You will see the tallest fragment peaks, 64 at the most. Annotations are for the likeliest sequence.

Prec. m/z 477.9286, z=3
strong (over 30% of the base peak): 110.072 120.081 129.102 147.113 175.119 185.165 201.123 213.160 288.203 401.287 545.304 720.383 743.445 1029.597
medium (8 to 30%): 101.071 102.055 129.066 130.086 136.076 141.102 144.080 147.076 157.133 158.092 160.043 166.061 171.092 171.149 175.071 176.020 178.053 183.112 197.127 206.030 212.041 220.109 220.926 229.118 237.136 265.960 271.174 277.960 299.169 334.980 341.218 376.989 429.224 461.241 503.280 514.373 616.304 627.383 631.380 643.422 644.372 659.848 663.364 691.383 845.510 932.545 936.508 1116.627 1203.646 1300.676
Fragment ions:
147.113 → y1
503.280 → y5
631.380 → y6
845.510 → y8
932.545 → y9
1029.597 → y10
1116.627 → y11
1203.646 → y12
659.848 → y13 2+
229.118 → b2
129.102 → y1-H2O
130.086 → y1-NH3
1300.676 → y13-H2O
201.123 → a2
Peptide call: LDSSPSTLKDIGAK
How sure: 0.99
PTMs: none
Formula: C61H106N16O23
Calculated mass: 1430.7617 Da
Precursor error: +1.6 ppm
Intensity explained: 25%
Cleavages seen: 9 of 13
Order not shown by the fragments: T7-L8, D10-A13

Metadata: Enzymatic digestion was performed using trypsin. Peaks come from MaxQuant's processed lists, in which most multiply charged fragments are given as 1+.